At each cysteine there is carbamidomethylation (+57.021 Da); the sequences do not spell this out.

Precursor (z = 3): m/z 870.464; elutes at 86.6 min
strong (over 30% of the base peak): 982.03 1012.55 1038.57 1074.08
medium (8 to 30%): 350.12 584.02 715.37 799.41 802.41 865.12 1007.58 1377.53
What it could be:
- DFSLALKDRFYIQPLSPTEAAAR 90%
Share of listed intensity explained: 80%; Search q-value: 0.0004; Residues whose order the peaks leave open: D1-L4, K7-Q13, P14-L15, P17-R23
Peak labels: 1012.55 [y10], 1038.57 [y18^2], 1074.08 [y19^2], 982.03 [y17^2], 802.41 [y8], 715.37 [y7], 799.41 [b13^2]

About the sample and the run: The sample analysed here came from Arabidopsis thaliana. Recorded for this sample: strain: Col-0; time: 2.5 weeks growth; medium: soil, 16 hour photoperiod. The peptides result from digestion with trypsin. Mass spectrometer: Q Exactive.